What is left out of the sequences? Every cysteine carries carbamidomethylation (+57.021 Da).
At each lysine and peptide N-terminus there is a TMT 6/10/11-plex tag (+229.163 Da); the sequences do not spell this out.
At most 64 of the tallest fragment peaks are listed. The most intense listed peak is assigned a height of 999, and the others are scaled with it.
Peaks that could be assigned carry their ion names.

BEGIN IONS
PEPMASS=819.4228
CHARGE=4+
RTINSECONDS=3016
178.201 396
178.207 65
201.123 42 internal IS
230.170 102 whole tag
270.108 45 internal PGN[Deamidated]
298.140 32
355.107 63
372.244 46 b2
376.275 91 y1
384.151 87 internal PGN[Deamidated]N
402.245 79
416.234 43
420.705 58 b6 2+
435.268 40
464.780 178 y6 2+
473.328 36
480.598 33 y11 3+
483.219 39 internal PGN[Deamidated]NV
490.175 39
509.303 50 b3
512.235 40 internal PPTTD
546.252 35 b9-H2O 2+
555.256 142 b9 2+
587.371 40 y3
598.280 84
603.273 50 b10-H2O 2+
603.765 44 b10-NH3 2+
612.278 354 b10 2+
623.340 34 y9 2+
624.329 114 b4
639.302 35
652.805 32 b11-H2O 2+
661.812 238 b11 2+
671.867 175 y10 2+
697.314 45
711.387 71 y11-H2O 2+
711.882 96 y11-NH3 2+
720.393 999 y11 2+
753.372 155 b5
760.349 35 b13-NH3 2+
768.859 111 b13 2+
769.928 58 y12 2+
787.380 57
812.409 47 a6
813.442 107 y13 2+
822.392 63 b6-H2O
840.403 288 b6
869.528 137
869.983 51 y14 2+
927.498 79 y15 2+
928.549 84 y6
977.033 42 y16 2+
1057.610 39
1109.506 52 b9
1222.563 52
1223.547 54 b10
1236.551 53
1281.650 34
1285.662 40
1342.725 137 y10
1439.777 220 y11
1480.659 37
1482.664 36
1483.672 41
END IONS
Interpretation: AAHDESPGN[Deamidated]NVVDISVPPTTDGQRPNK (95%)
PTMs: deamidation on N9
Chemical formula: C133[13C]8H226N38[15N]2O49
Monoisotopic mass: 3273.6631 Da
Precursor error: -0.3 ppm
Explained intensity: 76%
Bond coverage: 18 of 26
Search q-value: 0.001
Source protein: Ras-related protein Rab-11B (Rab11b, P46638)
Precursor neutral mass: 3273.662 Da

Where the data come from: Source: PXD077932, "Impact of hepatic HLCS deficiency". Sample origin: Mus musculus. Experimental condition: run type: fraction series; material: liver; genotype: Hlcs floxed; time: 24 h fasted; tmt mix: eGFP-injected control and iCre-injected Hlcs liver knockout; fraction: 20. Proteins were subjected to digestion with trypsin. Spectra from Orbitrap Fusion Lumos, fragmentation method HCD.